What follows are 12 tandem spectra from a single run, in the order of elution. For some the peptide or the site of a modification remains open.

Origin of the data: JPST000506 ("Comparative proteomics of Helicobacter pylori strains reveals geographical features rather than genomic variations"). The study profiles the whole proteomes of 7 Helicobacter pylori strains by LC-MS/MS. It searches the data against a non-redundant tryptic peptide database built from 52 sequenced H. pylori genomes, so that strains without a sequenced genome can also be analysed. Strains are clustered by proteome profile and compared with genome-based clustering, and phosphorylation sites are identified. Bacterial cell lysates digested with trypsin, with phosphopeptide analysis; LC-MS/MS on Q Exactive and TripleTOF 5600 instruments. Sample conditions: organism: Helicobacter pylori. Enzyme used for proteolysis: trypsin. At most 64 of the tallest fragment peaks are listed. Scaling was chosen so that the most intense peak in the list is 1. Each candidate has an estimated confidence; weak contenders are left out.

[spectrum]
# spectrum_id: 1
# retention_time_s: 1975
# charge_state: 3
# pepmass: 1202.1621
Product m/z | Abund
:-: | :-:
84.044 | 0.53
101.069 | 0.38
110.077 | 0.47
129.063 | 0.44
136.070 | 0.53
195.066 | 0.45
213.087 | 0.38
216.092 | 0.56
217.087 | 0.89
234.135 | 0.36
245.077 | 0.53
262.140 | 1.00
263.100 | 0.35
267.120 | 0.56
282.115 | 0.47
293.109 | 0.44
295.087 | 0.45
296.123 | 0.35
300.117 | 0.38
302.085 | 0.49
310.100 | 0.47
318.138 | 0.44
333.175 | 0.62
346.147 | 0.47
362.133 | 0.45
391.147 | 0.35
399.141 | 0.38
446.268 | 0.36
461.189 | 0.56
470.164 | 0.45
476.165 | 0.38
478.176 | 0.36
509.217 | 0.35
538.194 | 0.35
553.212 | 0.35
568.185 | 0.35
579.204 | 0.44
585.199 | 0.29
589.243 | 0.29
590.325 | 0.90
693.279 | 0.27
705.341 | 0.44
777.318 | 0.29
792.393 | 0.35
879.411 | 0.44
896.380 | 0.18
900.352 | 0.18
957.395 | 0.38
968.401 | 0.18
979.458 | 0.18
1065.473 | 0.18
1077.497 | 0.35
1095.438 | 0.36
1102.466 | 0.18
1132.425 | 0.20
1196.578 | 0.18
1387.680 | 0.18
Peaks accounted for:
| m/z | ion |
|---|---|
| 262.140 | y2 +DK |
| 333.175 | y3 +A |
| 446.268 | y4 +L |
| 590.325 | y6 +GS |
| 705.341 | y7 +D |
| 792.393 | y8 +S |
| 879.411 | y9 +S |
| 1095.438 | y11 +SE |
| 777.318 | y16++ |
| 216.092 | b2 +TN |
| 478.176 | b4 +FD |
| 1077.497 | y11-H2O |
| 346.147 | b3-NH3 |
| 589.243 | b5-H2O |
| 968.401 | b8-H2O |
| 391.147 | internal SESS |
| 84.044 | E-H2O immonium |
| 101.069 | Q immonium |
Match: TNFDEYESEETQTQM(ox)DSGGNETSESSDGSLADK
Match confidence: highly likely
Chemical formula: C142H214N38O70S

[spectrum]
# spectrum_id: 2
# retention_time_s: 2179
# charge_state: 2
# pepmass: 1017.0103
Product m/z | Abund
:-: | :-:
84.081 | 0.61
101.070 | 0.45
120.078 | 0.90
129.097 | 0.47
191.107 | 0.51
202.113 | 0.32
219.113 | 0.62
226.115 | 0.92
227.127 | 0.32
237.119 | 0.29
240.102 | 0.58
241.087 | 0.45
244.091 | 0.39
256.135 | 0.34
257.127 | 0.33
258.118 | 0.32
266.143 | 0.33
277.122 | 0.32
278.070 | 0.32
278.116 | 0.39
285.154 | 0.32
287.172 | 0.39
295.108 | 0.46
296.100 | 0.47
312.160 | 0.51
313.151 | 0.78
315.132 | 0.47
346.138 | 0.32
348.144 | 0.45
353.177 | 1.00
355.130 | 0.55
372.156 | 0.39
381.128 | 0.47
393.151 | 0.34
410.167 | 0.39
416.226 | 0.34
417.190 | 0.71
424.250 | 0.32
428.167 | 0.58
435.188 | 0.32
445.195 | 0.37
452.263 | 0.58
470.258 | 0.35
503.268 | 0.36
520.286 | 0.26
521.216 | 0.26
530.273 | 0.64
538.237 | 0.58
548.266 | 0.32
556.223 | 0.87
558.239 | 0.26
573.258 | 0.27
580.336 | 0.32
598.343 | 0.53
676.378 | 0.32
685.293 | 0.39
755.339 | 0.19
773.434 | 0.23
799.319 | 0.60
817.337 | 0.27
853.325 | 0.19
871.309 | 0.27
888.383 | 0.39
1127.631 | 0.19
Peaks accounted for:
| m/z | ion |
|---|---|
| 888.383 | y8 |
| 219.113 | b2 +AF |
| 348.144 | b3 +E |
| 435.188 | b4 +S |
| 548.266 | b5 +L |
| 676.378 | b6 +K |
| 773.434 | b7 +P |
| 315.132 | y3-H2O |
| 871.309 | y8-NH3 |
| 417.190 | b4-H2O |
| 530.273 | b5-H2O |
| 1127.631 | b11-H2O |
| 520.286 | a5 |
| 313.151 | internal PQS |
| 372.156 | internal DQQ |
| 470.258 | internal PSVSV |
| 84.081 | K-NH3 immonium |
| 101.070 | Q immonium |
| 120.078 | F immonium |
Match: AFESLKPSVSVPQSDQQDA
Match confidence: highly likely
Chemical formula: C87H137N23O33

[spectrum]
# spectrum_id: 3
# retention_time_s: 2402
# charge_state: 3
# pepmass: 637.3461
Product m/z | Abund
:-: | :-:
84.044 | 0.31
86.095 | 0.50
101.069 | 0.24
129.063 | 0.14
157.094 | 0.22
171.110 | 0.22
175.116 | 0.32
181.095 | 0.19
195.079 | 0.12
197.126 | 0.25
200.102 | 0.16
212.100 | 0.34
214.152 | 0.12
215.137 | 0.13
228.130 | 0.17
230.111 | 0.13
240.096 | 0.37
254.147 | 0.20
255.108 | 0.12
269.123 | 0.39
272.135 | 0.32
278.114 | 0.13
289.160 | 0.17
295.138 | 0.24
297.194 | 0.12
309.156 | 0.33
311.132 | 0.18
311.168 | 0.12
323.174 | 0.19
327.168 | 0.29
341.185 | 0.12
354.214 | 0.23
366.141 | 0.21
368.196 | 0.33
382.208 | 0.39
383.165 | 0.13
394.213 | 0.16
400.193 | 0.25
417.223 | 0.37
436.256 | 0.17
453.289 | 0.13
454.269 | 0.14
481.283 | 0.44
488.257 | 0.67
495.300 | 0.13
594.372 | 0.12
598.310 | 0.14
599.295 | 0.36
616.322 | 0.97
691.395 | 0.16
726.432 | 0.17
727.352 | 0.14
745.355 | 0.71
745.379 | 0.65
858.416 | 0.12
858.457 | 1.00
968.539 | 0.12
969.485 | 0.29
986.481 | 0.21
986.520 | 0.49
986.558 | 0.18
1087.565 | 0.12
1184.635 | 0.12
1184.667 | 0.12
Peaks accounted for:
| m/z | ion |
|---|---|
| 175.116 | y1 +R |
| 289.160 | y2 +N |
| 417.223 | y3 +Q |
| 488.257 | y4 +A |
| 616.322 | y5 +Q |
| 745.355 | y6 +E |
| 858.457 | y7 +L |
| 986.520 | y8 +Q |
| 1087.565 | y9 +T |
| 1184.635 | y10 +P |
| 157.094 | b2 +VG |
| 228.130 | b3 +A |
| 726.432 | b8 |
| 272.135 | y2-NH3 |
| 400.193 | y3-NH3 |
| 599.295 | y5-NH3 |
| 727.352 | y6-H2O |
| 969.485 | y8-NH3 |
| 368.196 | b5-H2O |
| 481.283 | b6-H2O |
| 594.372 | b7-H2O |
| 197.126 | internal TI-H2O |
| 200.102 | internal QA |
| 212.100 | internal NP |
| 215.137 | internal TI |
| 230.111 | internal TQ |
| 309.156 | internal PTQ-H2O |
| 327.168 | internal PTQ |
| 84.044 | E-H2O immonium |
| 86.095 | L/I immonium |
| 101.069 | Q immonium |
Match: VGAGTILNPTQLEQAQNR
Match confidence: almost certain
Chemical formula: C80H136N26O28

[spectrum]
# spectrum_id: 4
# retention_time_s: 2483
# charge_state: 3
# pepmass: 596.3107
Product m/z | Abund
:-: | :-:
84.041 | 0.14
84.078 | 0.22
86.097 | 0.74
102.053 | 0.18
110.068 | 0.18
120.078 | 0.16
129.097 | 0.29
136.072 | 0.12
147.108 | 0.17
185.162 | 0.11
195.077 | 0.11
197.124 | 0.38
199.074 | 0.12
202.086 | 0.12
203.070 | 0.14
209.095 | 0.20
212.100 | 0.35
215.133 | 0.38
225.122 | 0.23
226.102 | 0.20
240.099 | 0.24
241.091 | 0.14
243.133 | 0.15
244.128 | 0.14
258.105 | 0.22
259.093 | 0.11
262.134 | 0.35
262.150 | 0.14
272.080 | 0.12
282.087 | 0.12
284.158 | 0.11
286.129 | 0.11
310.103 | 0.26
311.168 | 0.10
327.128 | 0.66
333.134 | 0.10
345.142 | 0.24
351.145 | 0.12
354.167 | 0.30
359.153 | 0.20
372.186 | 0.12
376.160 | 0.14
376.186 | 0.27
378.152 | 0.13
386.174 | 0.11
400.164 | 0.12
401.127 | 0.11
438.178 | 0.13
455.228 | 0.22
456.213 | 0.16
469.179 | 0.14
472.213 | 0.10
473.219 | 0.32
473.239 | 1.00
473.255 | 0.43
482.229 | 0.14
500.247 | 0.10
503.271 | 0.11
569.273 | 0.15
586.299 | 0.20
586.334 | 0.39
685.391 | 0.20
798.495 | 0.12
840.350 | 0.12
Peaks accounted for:
| m/z | ion |
|---|---|
| 147.108 | y1 +K |
| 262.134 | y2 +D |
| 376.186 | y3 +N |
| 473.239 | y4 +P |
| 586.334 | y5 +I |
| 685.391 | y6 +V |
| 798.495 | y7 +L |
| 243.133 | b2 +EL |
| 372.186 | b3 +E |
| 500.247 | b4 +Q |
| 244.128 | y2-H2O |
| 359.153 | y3-NH3 |
| 455.228 | y4-H2O |
| 456.213 | y4-NH3 |
| 225.122 | b2-H2O |
| 354.167 | b3-H2O |
| 482.229 | b4-H2O |
| 569.273 | b5-H2O |
| 102.053 | a1 |
| 215.133 | a2 |
| 203.070 | internal SD |
| 327.128 | internal PND |
| 345.142 | internal EQS |
| 86.097 | L/I immonium |
Match: ELEQSSDSILVIPNDK
Match confidence: almost certain
Chemical formula: C76H127N19O30

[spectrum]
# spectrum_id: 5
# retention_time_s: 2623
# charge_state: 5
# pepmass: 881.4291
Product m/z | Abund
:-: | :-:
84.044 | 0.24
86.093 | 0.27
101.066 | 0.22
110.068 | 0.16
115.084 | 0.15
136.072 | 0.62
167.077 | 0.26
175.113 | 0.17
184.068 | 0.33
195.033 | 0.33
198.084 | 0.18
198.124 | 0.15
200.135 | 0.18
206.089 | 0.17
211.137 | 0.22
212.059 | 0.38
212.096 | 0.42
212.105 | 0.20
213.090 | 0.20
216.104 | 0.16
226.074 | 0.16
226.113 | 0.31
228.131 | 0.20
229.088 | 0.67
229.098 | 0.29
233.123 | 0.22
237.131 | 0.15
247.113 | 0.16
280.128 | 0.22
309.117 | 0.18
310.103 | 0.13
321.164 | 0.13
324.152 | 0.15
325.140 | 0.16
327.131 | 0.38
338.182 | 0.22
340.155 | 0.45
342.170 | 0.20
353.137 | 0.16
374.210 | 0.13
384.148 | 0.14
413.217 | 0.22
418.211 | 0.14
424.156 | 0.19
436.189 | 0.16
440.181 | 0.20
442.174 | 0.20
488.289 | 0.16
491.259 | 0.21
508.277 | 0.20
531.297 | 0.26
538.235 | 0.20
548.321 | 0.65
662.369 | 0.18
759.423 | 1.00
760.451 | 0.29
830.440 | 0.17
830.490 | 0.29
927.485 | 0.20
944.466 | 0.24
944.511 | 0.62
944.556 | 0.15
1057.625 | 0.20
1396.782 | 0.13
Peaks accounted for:
| m/z | ion |
|---|---|
| 175.113 | y1 +R |
| 338.182 | y2 +Y |
| 548.321 | y4 +PL |
| 662.369 | y5 +N |
| 759.423 | y6 +P |
| 830.440 | y7 +A |
| 944.511 | y8 +N |
| 1057.625 | y9 +L |
| 1396.782 | y12 +PQN |
| 229.098 | b2 +NN |
| 342.170 | b3 +I |
| 321.164 | y2-NH3 |
| 531.297 | y4-NH3 |
| 927.485 | y8-NH3 |
| 212.059 | b2-NH3 |
| 325.140 | b3-NH3 |
| 440.181 | b4-NH3 |
| 212.105 | internal GPG |
| 327.131 | internal DPN |
| 374.210 | internal LPY |
| 384.148 | internal DPNG |
| 413.217 | internal NLNA |
| 538.235 | internal PNDPN |
| 84.044 | Q-NH3 immonium |
Match: NNIDPNDPNGPGLPYRHYYTDQSSQYPQNLNAPNPLYR
Match confidence: highly likely
Chemical formula: C194H280N56O63

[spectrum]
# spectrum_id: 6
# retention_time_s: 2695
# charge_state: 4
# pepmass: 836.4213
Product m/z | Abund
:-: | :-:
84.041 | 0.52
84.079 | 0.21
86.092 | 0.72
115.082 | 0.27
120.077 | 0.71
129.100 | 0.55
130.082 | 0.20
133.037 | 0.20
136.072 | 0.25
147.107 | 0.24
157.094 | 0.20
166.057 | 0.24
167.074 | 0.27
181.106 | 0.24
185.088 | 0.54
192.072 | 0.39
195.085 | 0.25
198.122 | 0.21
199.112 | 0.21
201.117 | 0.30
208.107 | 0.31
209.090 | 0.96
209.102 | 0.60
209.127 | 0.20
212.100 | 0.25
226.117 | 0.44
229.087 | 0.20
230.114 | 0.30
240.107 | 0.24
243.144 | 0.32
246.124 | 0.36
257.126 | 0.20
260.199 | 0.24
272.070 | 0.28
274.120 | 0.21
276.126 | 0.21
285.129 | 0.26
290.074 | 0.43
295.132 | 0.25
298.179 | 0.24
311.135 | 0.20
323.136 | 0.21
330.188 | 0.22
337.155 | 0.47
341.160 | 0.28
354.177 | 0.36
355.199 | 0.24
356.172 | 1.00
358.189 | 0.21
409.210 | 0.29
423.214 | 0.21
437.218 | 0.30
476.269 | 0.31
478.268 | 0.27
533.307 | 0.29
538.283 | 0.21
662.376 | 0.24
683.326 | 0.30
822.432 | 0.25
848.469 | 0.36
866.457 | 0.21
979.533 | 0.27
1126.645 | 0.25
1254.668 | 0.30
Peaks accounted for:
| m/z | ion |
|---|---|
| 260.199 | y2 +LK |
| 533.307 | y4 +C(cam)L |
| 662.376 | y5 +E |
| 209.102 | b2 +AH |
| 356.172 | b3 +F |
| 866.457 | b8 |
| 979.533 | b9 +I |
| 1126.645 | b10 +F |
| 1254.668 | b11 +Q |
| 129.100 | y1-H2O |
| 130.082 | y1-NH3 |
| 848.469 | b8-H2O |
| 181.106 | a2 |
| 298.179 | internal PSI |
| 354.177 | internal QPQ |
| 84.079 | K-NH3 immonium |
Match: AHFKPTPSIFQPQQTIDINNNEC(cam)EC(cam)LLK
Match confidence: highly likely
Chemical formula: C146H228N40O46S2

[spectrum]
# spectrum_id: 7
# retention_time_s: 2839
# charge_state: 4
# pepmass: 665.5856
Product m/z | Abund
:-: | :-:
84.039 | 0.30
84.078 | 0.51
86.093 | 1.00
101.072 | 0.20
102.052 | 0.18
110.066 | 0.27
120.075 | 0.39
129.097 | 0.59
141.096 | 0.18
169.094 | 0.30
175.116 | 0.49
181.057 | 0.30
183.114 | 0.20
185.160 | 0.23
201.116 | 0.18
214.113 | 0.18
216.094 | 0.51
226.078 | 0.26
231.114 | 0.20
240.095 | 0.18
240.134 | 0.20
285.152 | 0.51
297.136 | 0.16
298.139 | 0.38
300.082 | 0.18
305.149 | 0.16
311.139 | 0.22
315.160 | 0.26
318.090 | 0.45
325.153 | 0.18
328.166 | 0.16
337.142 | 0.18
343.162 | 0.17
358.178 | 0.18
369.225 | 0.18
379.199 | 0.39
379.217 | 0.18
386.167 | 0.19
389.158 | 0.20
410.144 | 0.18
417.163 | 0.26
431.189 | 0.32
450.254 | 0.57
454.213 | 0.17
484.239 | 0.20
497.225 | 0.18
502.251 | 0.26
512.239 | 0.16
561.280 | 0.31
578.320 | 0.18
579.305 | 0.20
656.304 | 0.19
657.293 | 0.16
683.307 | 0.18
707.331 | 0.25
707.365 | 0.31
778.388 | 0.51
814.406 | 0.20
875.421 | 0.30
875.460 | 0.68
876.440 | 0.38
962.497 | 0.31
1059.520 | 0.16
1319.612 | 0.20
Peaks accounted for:
| m/z | ion |
|---|---|
| 175.116 | y1 +R |
| 379.217 | y3 +GF |
| 450.254 | y4 +A |
| 578.320 | y5 +Q |
| 707.331 | y6 +E |
| 778.388 | y7 +A |
| 875.421 | y8 +P |
| 962.497 | y9 +S |
| 1319.612 | y12 +NEN |
| 201.116 | b2 +LS |
| 431.189 | b4 +DD |
| 814.406 | b8 |
| 305.149 | y2-NH3 |
| 561.280 | y5-NH3 |
| 1059.520 | y10-NH3 |
| 183.114 | b2-H2O |
| 298.139 | b3-H2O |
| 512.239 | b5-H2O |
| 86.093 | a1 |
| 343.162 | internal DVQ |
| 386.167 | internal EQAG |
| 417.163 | internal SDDV |
| 101.072 | Q immonium |
Match: LSDDVQGVLVSQVNENSPAEQAGFR
Match confidence: almost certain
Chemical formula: C112H179N33O42

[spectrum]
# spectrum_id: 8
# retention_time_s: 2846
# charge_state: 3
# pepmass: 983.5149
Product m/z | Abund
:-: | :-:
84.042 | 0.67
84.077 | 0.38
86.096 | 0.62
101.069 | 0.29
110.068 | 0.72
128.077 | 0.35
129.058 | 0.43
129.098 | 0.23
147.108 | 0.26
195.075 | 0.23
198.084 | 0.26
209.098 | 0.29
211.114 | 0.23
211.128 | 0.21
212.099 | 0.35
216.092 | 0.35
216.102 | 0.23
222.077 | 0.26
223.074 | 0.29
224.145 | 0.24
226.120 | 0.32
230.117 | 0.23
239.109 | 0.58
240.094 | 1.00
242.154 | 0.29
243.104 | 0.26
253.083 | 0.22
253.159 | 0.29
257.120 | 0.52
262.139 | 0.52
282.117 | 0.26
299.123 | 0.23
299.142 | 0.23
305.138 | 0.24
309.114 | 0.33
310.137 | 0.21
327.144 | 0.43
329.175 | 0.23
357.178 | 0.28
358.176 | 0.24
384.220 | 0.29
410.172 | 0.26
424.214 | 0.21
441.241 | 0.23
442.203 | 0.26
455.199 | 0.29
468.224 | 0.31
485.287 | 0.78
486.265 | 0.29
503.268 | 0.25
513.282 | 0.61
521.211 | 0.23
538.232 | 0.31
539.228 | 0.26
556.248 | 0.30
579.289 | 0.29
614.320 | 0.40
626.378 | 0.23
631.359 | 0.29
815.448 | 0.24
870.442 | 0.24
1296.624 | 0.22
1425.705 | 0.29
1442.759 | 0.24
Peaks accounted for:
| m/z | ion |
|---|---|
| 147.108 | y1 +K |
| 262.139 | y2 +D |
| 503.268 | y4 +QL |
| 631.359 | y5 +Q |
| 815.448 | y7 +AI |
| 257.120 | b2 +QQ |
| 129.098 | y1-H2O |
| 485.287 | y4-H2O |
| 486.265 | y4-NH3 |
| 614.320 | y5-NH3 |
| 239.109 | b2-H2O |
| 240.094 | b2-NH3 |
| 455.199 | b4-NH3 |
| 556.248 | b5-NH3 |
| 1296.624 | b11-NH3 |
| 1425.705 | b12-NH3 |
| 101.069 | a1 |
| 441.241 | internal QQAI |
| 442.203 | internal ANQQ |
| 84.042 | E-H2O immonium |
| 84.077 | K-NH3 immonium |
| 86.096 | L/I immonium |
| 110.068 | H immonium |
Match: QQSQTLEDLRNEIHANQQAIQQLDK
Match confidence: highly likely
Chemical formula: C122H202N40O45

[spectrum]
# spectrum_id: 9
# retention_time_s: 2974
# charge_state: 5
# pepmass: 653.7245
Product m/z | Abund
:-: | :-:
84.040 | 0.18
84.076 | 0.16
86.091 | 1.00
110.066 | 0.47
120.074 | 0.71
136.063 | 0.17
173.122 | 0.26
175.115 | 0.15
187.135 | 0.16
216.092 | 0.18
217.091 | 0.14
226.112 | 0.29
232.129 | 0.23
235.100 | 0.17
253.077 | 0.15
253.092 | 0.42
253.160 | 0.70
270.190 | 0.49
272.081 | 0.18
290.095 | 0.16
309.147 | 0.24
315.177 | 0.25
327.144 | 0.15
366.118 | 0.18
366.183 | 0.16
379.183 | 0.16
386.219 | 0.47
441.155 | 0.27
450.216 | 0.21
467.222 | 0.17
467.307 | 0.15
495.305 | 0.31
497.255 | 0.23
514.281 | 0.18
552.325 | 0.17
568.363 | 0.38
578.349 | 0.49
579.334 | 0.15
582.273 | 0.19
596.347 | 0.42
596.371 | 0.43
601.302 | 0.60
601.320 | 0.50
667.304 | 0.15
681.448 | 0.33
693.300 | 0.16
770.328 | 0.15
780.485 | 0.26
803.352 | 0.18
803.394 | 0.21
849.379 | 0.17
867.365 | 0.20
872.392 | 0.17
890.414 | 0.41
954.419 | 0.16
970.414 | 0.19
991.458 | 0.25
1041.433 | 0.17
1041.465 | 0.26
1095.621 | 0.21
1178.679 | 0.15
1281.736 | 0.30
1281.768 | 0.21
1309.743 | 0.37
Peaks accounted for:
| m/z | ion |
|---|---|
| 175.115 | y1 +R |
| 379.183 | y3 +M(ox)G |
| 450.216 | y4 +A |
| 867.365 | y8 |
| 954.419 | y9 +S |
| 890.414 | y25+++ |
| 270.190 | b2 +IR |
| 495.305 | b4 +PQ |
| 596.347 | b5 +T |
| 780.485 | b7 +IA |
| 1095.621 | b10 +AED |
| 1309.743 | b12 +TL |
| 315.177 | y3-CH4SO |
| 386.219 | y4-CH4SO |
| 217.091 | y4-NH3++ |
| 514.281 | y5-CH4SO |
| 601.302 | y6-CH4SO |
| 849.379 | y8-H2O |
| 991.458 | y10-CH4SO |
| 693.300 | y13-NH3++ |
| 253.160 | b2-NH3 |
| 578.349 | b5-H2O |
| 579.334 | b5-NH3 |
| 467.307 | a4 |
| 568.363 | a5 |
| 1281.736 | a12 |
| 290.095 | internal SSD |
| 366.183 | internal LHD |
| 441.155 | internal HDMG |
| 467.222 | internal DTLH |
Match: IRPQTIAAEDTLHDMGIFSITSSDSQAM(ox)GR
Match confidence: highly likely
Chemical formula: C136H222N40O49S2

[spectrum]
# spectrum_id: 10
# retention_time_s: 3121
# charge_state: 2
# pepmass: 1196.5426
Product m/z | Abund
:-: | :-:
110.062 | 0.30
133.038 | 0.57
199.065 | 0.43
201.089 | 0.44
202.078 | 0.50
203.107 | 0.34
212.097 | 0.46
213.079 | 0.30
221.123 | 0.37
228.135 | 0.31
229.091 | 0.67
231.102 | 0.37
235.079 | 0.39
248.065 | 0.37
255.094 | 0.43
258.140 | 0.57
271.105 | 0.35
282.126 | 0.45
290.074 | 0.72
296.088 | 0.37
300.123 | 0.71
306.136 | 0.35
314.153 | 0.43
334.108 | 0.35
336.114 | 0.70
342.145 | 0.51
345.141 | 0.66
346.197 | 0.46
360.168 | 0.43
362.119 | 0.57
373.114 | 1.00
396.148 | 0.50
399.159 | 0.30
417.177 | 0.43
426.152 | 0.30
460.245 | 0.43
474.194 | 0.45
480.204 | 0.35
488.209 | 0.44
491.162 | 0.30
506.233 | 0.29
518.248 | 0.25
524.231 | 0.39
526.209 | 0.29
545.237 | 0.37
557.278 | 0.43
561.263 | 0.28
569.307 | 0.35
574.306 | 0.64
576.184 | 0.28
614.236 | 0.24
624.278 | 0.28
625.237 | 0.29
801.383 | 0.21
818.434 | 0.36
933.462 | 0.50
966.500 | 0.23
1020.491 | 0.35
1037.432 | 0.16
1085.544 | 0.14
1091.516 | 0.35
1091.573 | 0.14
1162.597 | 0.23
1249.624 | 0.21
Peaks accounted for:
| m/z | ion |
|---|---|
| 346.197 | y3 +AQK |
| 460.245 | y4 +N |
| 574.306 | y5 +N |
| 818.434 | y7 +MI |
| 933.462 | y8 +D |
| 1020.491 | y9 +S |
| 1091.516 | y10 +A |
| 1162.597 | y11 +A |
| 1249.624 | y12 +S |
| 202.078 | b2 +NS |
| 362.119 | b3 +C(cam) |
| 491.162 | b4 +E |
| 258.140 | y2-NH3 |
| 557.278 | y5-NH3 |
| 801.383 | y7-NH3 |
| 334.108 | a3 |
| 314.153 | internal NAQ |
| 345.141 | internal AASD |
| 360.168 | internal DMI |
Match: NSC(cam)ETFGAEFSAASDMINNAQK
Match confidence: about even
Next best: NSC(cam)ETFGAEFSAASDMLNNAQK [about even]
Mass alone cannot separate the I and L versions.

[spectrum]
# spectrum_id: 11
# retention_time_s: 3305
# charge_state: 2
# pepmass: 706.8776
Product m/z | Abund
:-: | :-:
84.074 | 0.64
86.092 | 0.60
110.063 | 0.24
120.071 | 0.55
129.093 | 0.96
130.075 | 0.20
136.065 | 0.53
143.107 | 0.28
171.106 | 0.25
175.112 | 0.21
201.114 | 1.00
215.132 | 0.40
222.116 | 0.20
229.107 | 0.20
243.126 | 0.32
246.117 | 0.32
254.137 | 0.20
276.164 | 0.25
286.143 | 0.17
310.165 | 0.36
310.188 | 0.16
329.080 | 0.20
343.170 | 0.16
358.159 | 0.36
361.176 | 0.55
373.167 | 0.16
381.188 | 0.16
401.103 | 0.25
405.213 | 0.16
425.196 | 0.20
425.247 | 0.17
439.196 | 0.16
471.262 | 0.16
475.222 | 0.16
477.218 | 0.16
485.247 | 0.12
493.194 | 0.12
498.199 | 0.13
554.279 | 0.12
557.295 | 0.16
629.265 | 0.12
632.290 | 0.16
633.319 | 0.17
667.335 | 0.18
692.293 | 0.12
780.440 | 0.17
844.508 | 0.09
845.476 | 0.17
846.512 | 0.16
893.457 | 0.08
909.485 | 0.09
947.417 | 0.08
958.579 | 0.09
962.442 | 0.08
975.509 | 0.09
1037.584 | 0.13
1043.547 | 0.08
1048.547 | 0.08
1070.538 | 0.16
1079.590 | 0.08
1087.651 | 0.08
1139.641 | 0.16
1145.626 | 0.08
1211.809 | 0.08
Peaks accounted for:
| m/z | ion |
|---|---|
| 310.165 | y2 +YK |
| 425.196 | y3 +D |
| 667.335 | y5 +LE |
| 780.440 | y6 +I |
| 909.485 | y7 +E |
| 1037.584 | y8 +K |
| 633.319 | b5 |
Match: DIFKEILEDYK
Match confidence: highly likely
Chemical formula: C66H101N13O21

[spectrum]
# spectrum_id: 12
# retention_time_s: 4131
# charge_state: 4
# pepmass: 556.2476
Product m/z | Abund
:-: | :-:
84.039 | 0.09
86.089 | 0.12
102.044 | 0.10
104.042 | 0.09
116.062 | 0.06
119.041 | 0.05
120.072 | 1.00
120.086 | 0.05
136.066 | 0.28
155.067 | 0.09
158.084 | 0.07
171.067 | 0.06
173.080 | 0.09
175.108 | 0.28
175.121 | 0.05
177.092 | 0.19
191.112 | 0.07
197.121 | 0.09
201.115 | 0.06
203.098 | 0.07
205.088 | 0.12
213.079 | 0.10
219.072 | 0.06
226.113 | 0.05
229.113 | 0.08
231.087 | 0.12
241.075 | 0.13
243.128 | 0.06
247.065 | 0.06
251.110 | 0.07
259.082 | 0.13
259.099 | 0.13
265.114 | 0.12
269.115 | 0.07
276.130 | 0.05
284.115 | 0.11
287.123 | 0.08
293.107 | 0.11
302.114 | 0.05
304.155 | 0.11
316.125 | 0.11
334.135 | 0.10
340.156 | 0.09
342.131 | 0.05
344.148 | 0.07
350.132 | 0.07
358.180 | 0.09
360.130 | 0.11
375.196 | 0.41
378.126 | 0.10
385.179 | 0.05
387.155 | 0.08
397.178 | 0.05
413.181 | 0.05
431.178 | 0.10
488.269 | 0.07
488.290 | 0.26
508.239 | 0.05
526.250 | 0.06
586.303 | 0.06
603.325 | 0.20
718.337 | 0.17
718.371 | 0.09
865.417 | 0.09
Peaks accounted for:
| m/z | ion |
|---|---|
| 175.121 | y1 +R |
| 304.155 | y2 +E |
| 375.196 | y3 +A |
| 488.290 | y4 +L |
| 603.325 | y5 +D |
| 718.337 | y6 +D |
| 865.417 | y7 +F |
| 431.178 | b4 |
| 358.180 | y3-NH3 |
| 586.303 | y5-NH3 |
| 284.115 | b3-H2O |
| 413.181 | b4-H2O |
| 526.250 | b5-H2O |
| 344.148 | internal DDL |
| 350.132 | internal YEG |
| 378.126 | internal FDD |
Match: ATEEIYEGFADMFDDLAER
Match confidence: highly likely
Chemical formula: C97H140N22O36S